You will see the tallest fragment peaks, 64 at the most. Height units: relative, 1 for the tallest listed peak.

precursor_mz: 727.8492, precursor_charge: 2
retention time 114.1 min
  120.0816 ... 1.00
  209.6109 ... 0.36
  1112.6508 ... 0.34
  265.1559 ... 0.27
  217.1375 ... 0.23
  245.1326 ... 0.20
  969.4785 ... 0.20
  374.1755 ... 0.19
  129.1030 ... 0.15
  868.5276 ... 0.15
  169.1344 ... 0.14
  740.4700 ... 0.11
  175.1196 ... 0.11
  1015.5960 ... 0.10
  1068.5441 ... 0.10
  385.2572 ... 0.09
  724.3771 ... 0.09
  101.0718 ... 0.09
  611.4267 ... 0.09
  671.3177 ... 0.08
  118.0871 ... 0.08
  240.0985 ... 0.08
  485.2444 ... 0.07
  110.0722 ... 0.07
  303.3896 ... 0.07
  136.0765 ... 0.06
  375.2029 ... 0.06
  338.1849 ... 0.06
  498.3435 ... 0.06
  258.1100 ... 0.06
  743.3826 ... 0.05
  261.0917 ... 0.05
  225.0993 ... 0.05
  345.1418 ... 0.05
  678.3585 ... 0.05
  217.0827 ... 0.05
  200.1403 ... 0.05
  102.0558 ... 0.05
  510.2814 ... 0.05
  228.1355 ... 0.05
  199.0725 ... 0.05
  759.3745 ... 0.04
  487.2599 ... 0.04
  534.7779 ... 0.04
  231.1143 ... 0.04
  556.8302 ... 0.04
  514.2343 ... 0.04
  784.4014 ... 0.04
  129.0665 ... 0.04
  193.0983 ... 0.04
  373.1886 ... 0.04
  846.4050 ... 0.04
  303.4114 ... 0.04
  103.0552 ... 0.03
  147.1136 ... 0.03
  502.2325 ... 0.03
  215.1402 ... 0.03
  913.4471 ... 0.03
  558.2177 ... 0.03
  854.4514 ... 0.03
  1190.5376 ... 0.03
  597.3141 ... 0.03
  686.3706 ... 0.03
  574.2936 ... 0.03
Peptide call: LMELSANSSEQFV, 0.99
Mods: none
Chemical formula: C62H99N15O23S
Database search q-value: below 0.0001
Measured neutral mass: 1453.684 Da
Annotation:
118.0871,y1
265.1559,y2
245.1326,b2
374.1755,b3
487.2599,b4
574.2936,b5
759.3745,b7
846.4050,b8
1190.5376,b11
375.2029,y3-18
217.1375,a2
345.1418,internal SEQ
101.0718,imm. Q
102.0558,imm. E
120.0816,imm. F

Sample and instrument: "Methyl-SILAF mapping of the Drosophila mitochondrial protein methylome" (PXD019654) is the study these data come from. Species sampled: Drosophila melanogaster. Digestion protease: trypsin. Fragmentation = HCD.